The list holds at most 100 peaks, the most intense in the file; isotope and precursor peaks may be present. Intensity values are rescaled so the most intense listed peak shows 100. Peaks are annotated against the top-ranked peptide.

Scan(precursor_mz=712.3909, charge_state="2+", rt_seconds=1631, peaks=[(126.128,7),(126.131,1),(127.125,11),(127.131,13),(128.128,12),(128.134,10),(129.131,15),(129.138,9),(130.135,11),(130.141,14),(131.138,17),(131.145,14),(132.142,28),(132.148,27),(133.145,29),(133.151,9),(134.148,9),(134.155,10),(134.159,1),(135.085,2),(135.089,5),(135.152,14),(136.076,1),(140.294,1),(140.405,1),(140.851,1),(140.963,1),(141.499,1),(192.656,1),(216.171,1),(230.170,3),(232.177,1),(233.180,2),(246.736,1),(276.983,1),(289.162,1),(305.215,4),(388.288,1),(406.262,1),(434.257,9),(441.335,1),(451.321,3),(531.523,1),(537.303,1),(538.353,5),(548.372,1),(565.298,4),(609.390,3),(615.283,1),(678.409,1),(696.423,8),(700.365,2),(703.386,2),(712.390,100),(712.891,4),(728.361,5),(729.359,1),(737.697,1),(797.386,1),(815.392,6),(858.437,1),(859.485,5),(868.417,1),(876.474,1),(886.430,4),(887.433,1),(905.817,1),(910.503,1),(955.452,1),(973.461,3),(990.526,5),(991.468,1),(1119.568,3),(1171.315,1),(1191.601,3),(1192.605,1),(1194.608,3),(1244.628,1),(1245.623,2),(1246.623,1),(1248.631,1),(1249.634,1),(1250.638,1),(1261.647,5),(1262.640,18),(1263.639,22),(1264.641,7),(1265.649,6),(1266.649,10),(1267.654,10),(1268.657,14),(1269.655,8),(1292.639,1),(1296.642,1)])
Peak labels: y(1) +K[TMTpro] (451.32) | y(2) +S (538.35) | y(3) +A (609.39) | y(4) +S (696.42) | y(5) +Y (859.49) | y(6) +M (990.53) | b(1) +[TMTpro]-E (434.26) | b(2) +M (565.30) | b(3) +Y (728.36) | b(4) +S (815.39) | b(5) +A (886.43) | b(6) +S (973.46) | y(4)-H2O (678.41) | b(4)-H2O (797.39) | b(5)-H2O (868.42) | b(6)-H2O (955.45) | a(1) (406.26) | a(2) (537.30) | a(3) (700.37) | a(5) (858.44) | parent-H2O++ (703.39) | parent++ (712.39) | imm(Y) (136.08) | intact tag (305.22) | tag reporter (126.13) | tag reporter (126.13) | tag reporter (127.13) | tag reporter (127.13) | tag reporter (128.13) | tag reporter (128.13) | tag reporter (129.13) | tag reporter (129.14) | tag reporter (130.14) | tag reporter (130.14) | tag reporter (131.14) | tag reporter (131.15) | tag reporter (132.14) | tag reporter (132.15) | tag reporter (133.15) | tag reporter (133.15) | tag reporter (134.15) | tag reporter (134.16) | tag reporter (134.16) | tag reporter (135.15) | parent++ isotope (712.89) | b(3) isotope (729.36) | b(5) isotope (887.43)
Peptide matches: {"[TMTpro]-EMYSASK[TMTpro]": "99%"}
Mods: a TMTpro tag on the N-terminus and a TMTpro tag on K7; Formula: C50[13C]14H104N10[15N]4O19S; Mass error: -0.1 ppm; Intensity explained: 75%; Bond coverage: 6 of 6; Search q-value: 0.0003; Precursor neutral mass: 1422.767 Da; Order not shown by the fragments: none

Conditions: The sample derives from Mus musculus. Conditions of this sample: extract: streptavidin-enriched biotinylated proteins; fraction: fraction 5. The proteins had been digested by trypsin. Fragmentation method: HCD.